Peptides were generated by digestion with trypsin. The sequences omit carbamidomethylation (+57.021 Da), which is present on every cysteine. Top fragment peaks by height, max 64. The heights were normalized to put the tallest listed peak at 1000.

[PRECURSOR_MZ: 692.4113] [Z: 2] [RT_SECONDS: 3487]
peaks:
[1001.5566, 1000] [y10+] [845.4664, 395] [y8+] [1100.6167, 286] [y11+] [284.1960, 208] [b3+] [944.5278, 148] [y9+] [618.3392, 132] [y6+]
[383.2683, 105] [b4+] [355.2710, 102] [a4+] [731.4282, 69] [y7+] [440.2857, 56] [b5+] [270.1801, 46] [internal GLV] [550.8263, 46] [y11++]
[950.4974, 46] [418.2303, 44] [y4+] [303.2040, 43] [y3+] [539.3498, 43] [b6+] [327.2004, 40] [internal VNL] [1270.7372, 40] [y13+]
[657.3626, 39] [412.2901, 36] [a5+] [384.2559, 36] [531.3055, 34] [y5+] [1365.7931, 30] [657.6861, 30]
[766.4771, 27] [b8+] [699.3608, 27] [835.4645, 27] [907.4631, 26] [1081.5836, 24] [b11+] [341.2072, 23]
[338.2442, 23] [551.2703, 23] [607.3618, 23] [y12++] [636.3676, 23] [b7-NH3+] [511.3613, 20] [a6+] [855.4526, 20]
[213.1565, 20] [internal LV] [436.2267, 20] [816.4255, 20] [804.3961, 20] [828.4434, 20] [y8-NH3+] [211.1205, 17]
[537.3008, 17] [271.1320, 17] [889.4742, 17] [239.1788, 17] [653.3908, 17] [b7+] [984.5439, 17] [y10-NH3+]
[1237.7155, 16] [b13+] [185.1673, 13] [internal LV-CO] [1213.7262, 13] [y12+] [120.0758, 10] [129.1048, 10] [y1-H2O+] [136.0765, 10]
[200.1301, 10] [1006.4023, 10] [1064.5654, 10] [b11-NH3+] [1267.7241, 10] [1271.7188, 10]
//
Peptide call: LGLVGVNLSLDGVK - 0.99
PTMs: none
Elemental formula: C62H110N16O19
Calculated monoisotopic mass: 1382.8133 Da
Precursor error: -3.8 ppm
Cleavages seen: 12 of 13
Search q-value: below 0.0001
Residues the ladder does not order: G12-V13